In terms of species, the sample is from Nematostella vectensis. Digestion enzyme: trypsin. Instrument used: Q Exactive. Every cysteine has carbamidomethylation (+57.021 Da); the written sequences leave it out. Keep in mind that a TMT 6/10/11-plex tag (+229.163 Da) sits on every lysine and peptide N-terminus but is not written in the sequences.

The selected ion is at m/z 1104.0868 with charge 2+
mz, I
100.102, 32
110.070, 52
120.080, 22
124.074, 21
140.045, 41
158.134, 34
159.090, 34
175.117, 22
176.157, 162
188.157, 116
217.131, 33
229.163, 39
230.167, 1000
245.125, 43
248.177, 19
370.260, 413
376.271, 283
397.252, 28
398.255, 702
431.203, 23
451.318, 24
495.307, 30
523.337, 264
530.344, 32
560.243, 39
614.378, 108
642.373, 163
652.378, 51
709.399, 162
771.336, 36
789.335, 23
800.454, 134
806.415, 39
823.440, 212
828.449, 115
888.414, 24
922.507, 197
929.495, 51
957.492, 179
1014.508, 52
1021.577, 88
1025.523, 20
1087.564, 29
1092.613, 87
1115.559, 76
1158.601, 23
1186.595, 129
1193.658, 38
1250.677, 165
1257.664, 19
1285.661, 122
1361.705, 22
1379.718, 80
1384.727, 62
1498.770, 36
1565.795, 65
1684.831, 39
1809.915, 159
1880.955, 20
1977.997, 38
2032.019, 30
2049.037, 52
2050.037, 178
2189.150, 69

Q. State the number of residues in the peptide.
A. The peptide is 16 residues long.

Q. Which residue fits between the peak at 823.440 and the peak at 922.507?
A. They sit 99.067 apart, and that matches valine (V) (residue mass 99.068).

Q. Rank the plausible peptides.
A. PAPFWEGTAVVNGEFK
How sure: 99%
Competing matches: none

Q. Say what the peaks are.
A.
mz,ion
120.080,immonium F
159.090,immonium W
217.131,int. PF-CO
230.167,tag ion
245.125,int. PF
370.260,a2
376.271,y1
398.255,b2
431.203,int. PFW
495.307,b3
523.337,y2
560.243,int. PFWE
614.378,a4
642.373,b4
652.378,y3
709.399,y4
800.454,a5
806.415,y5-NH3
823.440,y5
828.449,b5
922.507,y6
929.495,a6
957.492,b6
1014.508,b7
1021.577,y7
1087.564,a8
1092.613,y8
1115.559,b8
1158.601,a9
1186.595,b9
1193.658,y9
1250.677,y10
1257.664,a10
1285.661,b10
1361.705,y11-H2O
1379.718,y11
1384.727,b11
1498.770,b12
1565.795,y12
1684.831,b14
1809.915,y14
1880.955,y15

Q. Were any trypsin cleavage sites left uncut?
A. None present.

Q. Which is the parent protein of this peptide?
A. thioredoxin-dependent peroxiredoxin (NEMVEDRAFT_v1g188090, A7SC77), residues 59 to 74.

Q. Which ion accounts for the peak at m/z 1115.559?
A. mz=1115.559; ion=b8; description=the first 8 residues (PAPFWEGT), charge 1+